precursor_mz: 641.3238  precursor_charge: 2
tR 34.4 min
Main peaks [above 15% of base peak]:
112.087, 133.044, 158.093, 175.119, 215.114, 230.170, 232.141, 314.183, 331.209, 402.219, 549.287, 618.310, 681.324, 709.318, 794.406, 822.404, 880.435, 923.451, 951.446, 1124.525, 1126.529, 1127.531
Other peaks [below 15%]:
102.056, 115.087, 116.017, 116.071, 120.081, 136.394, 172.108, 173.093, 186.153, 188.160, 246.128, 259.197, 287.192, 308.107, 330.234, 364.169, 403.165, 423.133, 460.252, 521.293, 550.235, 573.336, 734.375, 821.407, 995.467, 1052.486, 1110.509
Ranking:
1. [TMT6plex]-GDFC[Carbamidomethyl]IEVGR (almost certain, 99%)
Formula: C52[13C]4H89N14[15N]O17S; Monoisotopic mass: 1280.6386 Da; Backbone bonds with an ion: 8 of 8; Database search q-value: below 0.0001; Stretches of unproven order: none
Fragment annotation:
Imm-E	102.056
Imm-R-NH3	112.087
Imm-F	120.081
Imm-C(cam)	133.044
y1-NH3	158.093
y1	175.119
y2-NH3	215.114
intact tag	230.170
y2	232.141
a1	259.197
b1	287.192
FC[Carbamidomethyl] internal	308.107
y3-NH3	314.183
y3	331.209
b2	402.219
C[Carbamidomethyl]IE internal	403.165
DFC[Carbamidomethyl] internal	423.133
y4	460.252
a3	521.293
b3	549.287
FC[Carbamidomethyl]IE internal	550.235
y5	573.336
a4	681.324
b4	709.318
a5	794.406
b5	822.404
y7	880.435
a6	923.451
b6	951.446
y8	995.467

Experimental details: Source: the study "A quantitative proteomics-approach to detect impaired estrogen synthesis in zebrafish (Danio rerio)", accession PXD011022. Origin (species): Danio rerio. Conditions of this sample: material: testis; time: 21 days exposure. Protease for the digest: trypsin. Instrument: Q Exactive.